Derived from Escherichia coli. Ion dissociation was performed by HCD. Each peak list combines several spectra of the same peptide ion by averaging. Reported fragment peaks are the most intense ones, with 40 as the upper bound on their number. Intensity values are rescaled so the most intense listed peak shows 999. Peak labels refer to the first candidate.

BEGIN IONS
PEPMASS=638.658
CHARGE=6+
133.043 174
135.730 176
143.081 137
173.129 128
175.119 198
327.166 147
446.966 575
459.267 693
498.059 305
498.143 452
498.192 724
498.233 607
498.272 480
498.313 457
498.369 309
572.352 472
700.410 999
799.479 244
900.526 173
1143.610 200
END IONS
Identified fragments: 175.12 = y1+, 459.27 = y4+, 572.35 = y5+, 700.41 = y6+, 799.48 = y7+, 900.53 = y8+, 1143.61 = y10+, 143.08 = b2+, 327.17 = b4-H2O+, 133.04 = Imm-C(cam)
Candidate: AATTVNGGTVHFKGEVVNAAC[Carbamidomethyl]AVDAGSVDQTVQLGQVR
Reliability: 60%